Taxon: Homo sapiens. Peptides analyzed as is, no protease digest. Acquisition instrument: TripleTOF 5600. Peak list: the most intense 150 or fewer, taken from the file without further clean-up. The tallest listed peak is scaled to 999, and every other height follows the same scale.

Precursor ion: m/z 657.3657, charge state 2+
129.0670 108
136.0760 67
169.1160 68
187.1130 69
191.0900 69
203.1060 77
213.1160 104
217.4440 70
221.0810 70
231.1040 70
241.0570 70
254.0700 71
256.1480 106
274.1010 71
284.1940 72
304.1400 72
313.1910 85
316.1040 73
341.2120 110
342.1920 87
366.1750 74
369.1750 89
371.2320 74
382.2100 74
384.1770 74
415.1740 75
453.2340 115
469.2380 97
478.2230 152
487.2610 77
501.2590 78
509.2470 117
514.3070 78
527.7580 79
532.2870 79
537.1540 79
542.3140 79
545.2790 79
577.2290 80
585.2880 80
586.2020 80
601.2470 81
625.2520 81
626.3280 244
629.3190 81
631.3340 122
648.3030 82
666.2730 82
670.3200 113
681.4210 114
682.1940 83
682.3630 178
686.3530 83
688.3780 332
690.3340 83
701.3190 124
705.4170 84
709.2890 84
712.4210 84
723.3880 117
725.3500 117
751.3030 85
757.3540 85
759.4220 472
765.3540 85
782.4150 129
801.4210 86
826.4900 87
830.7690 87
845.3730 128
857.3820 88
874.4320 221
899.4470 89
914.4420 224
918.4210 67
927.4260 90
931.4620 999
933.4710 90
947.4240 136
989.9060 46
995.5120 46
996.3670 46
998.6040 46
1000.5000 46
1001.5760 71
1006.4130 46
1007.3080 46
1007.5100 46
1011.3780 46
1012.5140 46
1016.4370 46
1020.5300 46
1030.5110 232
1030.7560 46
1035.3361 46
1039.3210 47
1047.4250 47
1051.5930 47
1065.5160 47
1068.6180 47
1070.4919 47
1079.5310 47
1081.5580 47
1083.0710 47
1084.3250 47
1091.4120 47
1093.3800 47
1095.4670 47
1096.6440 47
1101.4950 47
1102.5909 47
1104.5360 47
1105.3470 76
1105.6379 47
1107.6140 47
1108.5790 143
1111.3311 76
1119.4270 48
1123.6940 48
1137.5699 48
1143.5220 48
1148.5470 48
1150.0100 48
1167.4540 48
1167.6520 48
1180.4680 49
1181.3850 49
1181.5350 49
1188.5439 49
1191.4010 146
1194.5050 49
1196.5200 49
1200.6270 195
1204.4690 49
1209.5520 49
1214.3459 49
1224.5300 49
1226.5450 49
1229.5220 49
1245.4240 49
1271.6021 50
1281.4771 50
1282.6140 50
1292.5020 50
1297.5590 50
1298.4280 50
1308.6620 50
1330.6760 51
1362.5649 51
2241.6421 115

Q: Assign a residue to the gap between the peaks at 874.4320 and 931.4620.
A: A difference of 57.0300 is observed; it matches glycine (G), residue mass 57.0215.

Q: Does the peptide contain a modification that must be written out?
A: No modifications to list.

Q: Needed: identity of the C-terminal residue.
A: Glutamine, symbol Q.

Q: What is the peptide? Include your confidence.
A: IGIVGDAGVRGTAQ
Match confidence: secure, 99%

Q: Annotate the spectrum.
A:
  129.07 y1-H2O
  284.19 b3
  313.19 internal GVR
  532.29 y5
  626.33 b7
  631.33 y6
  688.38 y7
  759.42 y8
  782.42 b9
  857.38 y9-NH3
  874.43 y9
  914.44 y10-NH3
  931.46 y10
  1012.51 y11-H2O
  1030.51 y11
  1068.62 a12
  1096.64 b12
  1167.65 b13
  1200.63 y13

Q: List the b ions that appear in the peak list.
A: b3, b7, b9, b12 and b13.

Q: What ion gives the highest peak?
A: m/z 931.4620 is assigned as y10, that is, the last 10 residues (GDAGVRGTAQ), charge 1+.

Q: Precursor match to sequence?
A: We calculate m/z 657.3622, so the error is +5.3 ppm.